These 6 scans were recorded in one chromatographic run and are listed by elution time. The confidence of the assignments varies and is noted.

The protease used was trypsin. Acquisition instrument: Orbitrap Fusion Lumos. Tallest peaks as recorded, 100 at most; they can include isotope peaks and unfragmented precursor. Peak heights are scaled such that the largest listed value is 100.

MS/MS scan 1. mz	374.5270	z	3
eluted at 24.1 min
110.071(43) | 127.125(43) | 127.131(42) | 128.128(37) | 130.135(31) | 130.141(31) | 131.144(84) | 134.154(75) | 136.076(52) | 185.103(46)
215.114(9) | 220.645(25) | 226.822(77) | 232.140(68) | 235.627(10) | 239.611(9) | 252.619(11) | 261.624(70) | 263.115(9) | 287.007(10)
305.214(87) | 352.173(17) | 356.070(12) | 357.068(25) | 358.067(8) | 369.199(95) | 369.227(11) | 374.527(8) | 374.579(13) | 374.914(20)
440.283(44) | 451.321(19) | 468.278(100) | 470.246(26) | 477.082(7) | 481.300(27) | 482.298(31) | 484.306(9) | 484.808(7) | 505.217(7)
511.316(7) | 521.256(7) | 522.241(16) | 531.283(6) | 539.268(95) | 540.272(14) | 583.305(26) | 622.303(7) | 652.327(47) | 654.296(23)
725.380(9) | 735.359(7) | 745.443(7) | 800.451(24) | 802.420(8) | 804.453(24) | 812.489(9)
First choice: [+304.2071]-YDS[-18.0106]THGR
Probability: 90%
Molecular formula: C42[13C]7H73N13[15N]2O15; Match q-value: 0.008
Peaks accounted for:
110.071 → imm. H
127.125 → tag reporter
127.131 → tag reporter
128.128 → tag reporter
130.135 → tag reporter
130.141 → tag reporter
131.144 → tag reporter
134.154 → tag reporter
136.076 → imm. Y
185.103 → y(3)++
215.114 → y(2)-NH3
232.140 → y(2)
235.627 → y(4)++
261.624 → y(5)-NH3++
305.214 → cleaved tag
352.173 → y(3)-NH3
369.199 → y(3)
374.527 → precursor+++
440.283 → a(1)
468.278 → b(1)
470.246 → y(4)
521.256 → y(5)-H2O
522.241 → y(5)-NH3
539.268 → y(5)
540.272 → y(5) M+1
583.305 → b(2)
652.327 → b(3)
654.296 → y(6)
735.359 → b(4)-H2O

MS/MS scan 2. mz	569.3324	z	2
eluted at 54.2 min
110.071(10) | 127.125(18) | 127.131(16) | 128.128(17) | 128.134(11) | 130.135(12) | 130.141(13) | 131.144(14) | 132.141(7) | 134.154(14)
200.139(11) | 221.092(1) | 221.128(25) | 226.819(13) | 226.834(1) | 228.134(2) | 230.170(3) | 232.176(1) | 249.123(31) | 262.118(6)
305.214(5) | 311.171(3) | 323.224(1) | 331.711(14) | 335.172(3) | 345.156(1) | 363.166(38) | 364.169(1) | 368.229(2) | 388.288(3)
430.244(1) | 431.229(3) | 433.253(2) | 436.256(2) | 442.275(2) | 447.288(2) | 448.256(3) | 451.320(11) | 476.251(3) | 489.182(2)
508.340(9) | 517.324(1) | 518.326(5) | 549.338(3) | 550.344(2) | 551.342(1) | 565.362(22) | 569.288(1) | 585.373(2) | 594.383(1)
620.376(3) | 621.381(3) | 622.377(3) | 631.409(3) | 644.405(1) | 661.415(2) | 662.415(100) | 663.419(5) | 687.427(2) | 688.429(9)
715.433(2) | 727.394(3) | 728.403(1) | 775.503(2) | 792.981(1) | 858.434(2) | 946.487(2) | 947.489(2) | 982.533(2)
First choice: TFNIPGGK[+304.2071]
Probability: 99%
Molecular formula: C46[13C]7H85N11[15N]2O14; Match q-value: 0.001
Peaks accounted for:
127.125 → tag reporter
127.131 → tag reporter
128.128 → tag reporter
128.134 → tag reporter
130.135 → tag reporter
130.141 → tag reporter
131.144 → tag reporter
132.141 → tag reporter
134.154 → tag reporter
200.139 → internal NI-CO
221.128 → a(2)
228.134 → internal NI
249.123 → b(2)
262.118 → internal FN
305.214 → cleaved tag
331.711 → y(4)++
335.172 → a(3)
345.156 → b(3)-H2O
363.166 → b(3)
364.169 → b(3) M+1
448.256 → a(4)
451.320 → y(1)
476.251 → b(4)
508.340 → y(2)
565.362 → y(3)
644.405 → y(4)-H2O
662.415 → y(4)
663.419 → y(4) M+1
775.503 → y(5)

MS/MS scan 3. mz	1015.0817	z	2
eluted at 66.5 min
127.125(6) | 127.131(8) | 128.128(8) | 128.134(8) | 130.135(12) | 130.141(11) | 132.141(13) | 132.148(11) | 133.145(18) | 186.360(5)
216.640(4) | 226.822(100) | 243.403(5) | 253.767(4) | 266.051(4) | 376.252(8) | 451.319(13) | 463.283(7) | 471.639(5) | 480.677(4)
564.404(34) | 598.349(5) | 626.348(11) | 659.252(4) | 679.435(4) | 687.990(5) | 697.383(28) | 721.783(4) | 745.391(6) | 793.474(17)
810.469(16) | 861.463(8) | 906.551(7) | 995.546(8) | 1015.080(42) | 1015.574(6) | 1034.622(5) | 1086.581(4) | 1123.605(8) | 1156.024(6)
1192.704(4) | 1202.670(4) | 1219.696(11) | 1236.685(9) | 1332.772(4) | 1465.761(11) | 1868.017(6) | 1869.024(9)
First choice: [+304.2071]-ASYAIGQQIGGN[+0.9840]LK[+304.2071]
Probability: 99%
Molecular formula: C78[13C]14H151N19[15N]4O27; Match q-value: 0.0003
Peaks accounted for:
127.125 → tag reporter
127.131 → tag reporter
128.128 → tag reporter
128.134 → tag reporter
130.135 → tag reporter
130.141 → tag reporter
132.141 → tag reporter
132.148 → tag reporter
133.145 → tag reporter
376.252 → b(1)
451.319 → y(1)
463.283 → b(2)
564.404 → y(2)
598.349 → a(3)
626.348 → b(3)
679.435 → y(3)
697.383 → b(4)
793.474 → y(5)
810.469 → b(5)
906.551 → y(6)
995.546 → b(7)
1015.080 → precursor++
1015.574 → precursor++ M+1
1034.622 → y(7)
1123.605 → b(8)
1202.670 → y(9)-NH3
1219.696 → y(9)
1236.685 → b(9)
1332.772 → y(10)
1465.761 → b(12)

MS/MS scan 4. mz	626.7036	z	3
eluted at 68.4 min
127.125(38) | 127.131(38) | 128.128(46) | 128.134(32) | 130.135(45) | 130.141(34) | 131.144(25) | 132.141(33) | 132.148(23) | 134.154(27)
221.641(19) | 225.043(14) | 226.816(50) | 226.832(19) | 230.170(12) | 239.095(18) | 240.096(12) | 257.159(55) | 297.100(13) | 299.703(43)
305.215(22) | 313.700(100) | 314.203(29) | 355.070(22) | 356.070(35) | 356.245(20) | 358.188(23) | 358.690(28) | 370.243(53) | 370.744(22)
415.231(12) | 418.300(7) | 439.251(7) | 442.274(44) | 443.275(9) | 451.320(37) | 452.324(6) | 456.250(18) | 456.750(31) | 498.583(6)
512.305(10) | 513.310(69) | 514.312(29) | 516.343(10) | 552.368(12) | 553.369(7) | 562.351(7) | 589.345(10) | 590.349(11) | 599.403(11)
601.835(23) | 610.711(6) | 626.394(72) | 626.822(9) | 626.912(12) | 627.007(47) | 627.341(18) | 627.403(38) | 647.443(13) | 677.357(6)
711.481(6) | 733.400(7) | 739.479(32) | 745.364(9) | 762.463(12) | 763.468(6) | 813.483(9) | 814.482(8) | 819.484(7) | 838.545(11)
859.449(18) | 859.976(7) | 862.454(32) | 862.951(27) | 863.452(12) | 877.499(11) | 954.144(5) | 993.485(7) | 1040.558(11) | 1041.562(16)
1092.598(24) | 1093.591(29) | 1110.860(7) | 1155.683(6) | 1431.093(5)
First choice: [+304.2071]-HALIVYDDLT[-18.0106]K[+304.2071]
Probability: 40%
Alternatives: [+304.2071]-HALIVYDD[-18.0106]LTK[+304.2071], probability 35%; something unlisted, probability 25%
Peaks accounted for (best match):
127.125 → tag reporter
127.131 → tag reporter
128.128 → tag reporter
128.134 → tag reporter
130.135 → tag reporter
130.141 → tag reporter
131.144 → tag reporter
132.141 → tag reporter
132.148 → tag reporter
134.154 → tag reporter
221.641 → b(1)++
257.159 → b(2)++
305.215 → cleaved tag
313.700 → b(3)++
314.203 → b(3)++ M+1
370.243 → b(4)++
370.744 → b(4)++ M+1
439.251 → y(5)++
442.274 → b(1)
443.275 → b(1) M+1
451.320 → y(1)
452.324 → y(1) M+1
513.310 → b(2)
514.312 → b(2) M+1
516.343 → y(2)-H2O
647.443 → y(3)
711.481 → a(4)
739.479 → b(4)
762.463 → y(4)
763.468 → y(4) M+1
838.545 → b(5)
877.499 → y(5)
1040.558 → y(6)

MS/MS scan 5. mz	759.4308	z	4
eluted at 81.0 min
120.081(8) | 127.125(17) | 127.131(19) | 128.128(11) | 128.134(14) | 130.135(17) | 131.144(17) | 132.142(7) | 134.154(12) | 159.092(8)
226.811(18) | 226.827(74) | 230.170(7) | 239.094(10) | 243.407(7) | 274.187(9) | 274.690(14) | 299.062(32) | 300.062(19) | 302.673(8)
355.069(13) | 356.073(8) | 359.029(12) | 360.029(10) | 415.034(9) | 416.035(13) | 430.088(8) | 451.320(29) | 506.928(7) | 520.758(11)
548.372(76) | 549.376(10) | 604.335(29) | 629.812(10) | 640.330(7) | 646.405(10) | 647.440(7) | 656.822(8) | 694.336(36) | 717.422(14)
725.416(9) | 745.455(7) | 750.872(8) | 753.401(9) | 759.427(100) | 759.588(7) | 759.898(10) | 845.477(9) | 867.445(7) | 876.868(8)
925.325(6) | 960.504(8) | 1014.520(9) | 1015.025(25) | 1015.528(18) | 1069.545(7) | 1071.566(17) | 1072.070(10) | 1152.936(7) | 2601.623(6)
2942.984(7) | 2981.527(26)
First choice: [+304.2071]-ANNIQN[+0.9840]GK[+304.2071]FDTTDLVFVPK[+304.2071]
Probability: 99%
Molecular formula: C119[13C]21H223N27[15N]6O40; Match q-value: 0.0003
Peaks accounted for:
120.081 → imm. F
127.125 → tag reporter
127.131 → tag reporter
128.128 → tag reporter
128.134 → tag reporter
130.135 → tag reporter
131.144 → tag reporter
132.142 → tag reporter
134.154 → tag reporter
274.690 → y(2)++
451.320 → y(1)
548.372 → y(2)
549.376 → y(2) M+1
604.335 → b(3)
647.440 → y(3)
717.422 → b(4)
725.416 → b(8)++
759.427 → precursor++++
845.477 → b(5)
960.504 → b(6)
1015.025 → b(13)++
1015.528 → b(13)++ M+1
1071.566 → b(14)++
1072.070 → b(14)++ M+1

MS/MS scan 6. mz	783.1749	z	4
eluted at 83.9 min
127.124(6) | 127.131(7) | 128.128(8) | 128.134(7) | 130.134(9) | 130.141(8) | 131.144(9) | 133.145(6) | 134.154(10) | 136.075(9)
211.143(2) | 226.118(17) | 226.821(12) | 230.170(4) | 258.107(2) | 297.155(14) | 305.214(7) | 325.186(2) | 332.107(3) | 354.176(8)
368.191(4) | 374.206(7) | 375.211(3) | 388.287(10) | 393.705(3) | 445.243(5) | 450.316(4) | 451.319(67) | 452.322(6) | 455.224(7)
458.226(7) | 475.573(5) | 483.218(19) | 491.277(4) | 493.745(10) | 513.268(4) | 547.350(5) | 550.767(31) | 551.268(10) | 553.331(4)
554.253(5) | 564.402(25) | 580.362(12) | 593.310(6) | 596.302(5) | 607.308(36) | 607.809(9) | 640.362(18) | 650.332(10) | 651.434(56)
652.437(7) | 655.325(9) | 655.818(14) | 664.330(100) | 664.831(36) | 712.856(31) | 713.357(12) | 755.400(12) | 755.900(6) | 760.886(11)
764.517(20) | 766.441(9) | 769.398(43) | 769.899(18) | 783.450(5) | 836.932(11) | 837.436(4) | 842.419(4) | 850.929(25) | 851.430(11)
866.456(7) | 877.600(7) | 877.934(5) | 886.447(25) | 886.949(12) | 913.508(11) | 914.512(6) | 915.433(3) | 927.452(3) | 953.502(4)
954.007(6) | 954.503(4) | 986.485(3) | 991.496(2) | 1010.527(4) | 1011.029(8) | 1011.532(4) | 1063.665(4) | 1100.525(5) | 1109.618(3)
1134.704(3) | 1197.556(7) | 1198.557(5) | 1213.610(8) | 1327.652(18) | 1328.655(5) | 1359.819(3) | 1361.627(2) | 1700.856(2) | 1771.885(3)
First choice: [+304.2071]-TFSPESEDYLK[+304.2071]NPVFWEK[+304.2071] isolated at M+1
Probability: 99%
Molecular formula: C128[13C]21H221N25[15N]6O41; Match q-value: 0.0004
Peaks accounted for:
127.124 → tag reporter
127.131 → tag reporter
128.128 → tag reporter
128.134 → tag reporter
130.134 → tag reporter
130.141 → tag reporter
131.144 → tag reporter
133.145 → tag reporter
134.154 → tag reporter
136.075 → imm. Y
305.214 → cleaved tag
451.319 → y(1)
452.322 → y(1) M+1
553.331 → b(2)
580.362 → y(2)
640.362 → b(3)
766.441 → y(3)
866.456 → b(5)
913.508 → y(4)
914.512 → y(4) M+1
1010.527 → b(12)++
1011.029 → b(12)++ M+1
1011.532 → b(12)++ M+2
1197.556 → b(8)
1198.557 → b(8) M+1